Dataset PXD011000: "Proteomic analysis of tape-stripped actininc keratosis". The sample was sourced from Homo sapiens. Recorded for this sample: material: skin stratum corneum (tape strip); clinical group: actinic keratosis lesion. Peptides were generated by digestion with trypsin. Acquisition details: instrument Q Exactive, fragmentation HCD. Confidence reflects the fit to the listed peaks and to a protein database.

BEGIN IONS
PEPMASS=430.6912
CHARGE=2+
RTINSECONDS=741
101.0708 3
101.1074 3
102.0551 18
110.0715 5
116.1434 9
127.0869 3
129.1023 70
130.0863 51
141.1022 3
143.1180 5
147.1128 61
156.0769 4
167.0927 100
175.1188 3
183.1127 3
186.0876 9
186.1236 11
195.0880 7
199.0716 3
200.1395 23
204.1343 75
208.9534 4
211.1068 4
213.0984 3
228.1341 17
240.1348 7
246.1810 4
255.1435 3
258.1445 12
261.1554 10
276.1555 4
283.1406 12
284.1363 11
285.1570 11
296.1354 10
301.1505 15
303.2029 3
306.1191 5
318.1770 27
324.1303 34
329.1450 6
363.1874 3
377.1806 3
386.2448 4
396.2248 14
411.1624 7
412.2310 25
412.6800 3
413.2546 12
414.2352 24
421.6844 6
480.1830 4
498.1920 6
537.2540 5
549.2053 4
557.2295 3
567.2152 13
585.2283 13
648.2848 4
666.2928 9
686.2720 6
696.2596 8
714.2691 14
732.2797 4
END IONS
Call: (cam)-HESSSEK, tentative, 60% or H(cam)ESSSEK, doubtful, 25%
Taxon: Homo sapiens | Observed mass: 859.368 Da
Peak annotations under the best match: {"147.1128": "y1 +K", "276.1555": "y2 +E", "363.1874": "y3 +S", "537.2540": "y5 +SS", "666.2928": "y6 +E", "195.0880": "b1 +(cam)-H", "324.1303": "b2 +E", "411.1624": "b3 +S", "498.1920": "b4 +S", "585.2283": "b5 +S", "714.2691": "b6 +E", "129.1023": "y1-H2O", "130.0863": "y1-NH3", "258.1445": "y2-H2O", "648.2848": "y6-H2O", "306.1191": "b2-H2O", "480.1830": "b4-H2O", "567.2152": "b5-H2O", "696.2596": "b6-H2O", "167.0927": "a1", "296.1354": "a2", "557.2295": "a5", "686.2720": "a6", "421.6844": "prec-H2O^2+", "101.1074": "imm. K", "102.0551": "imm. E", "110.0715": "imm. H"}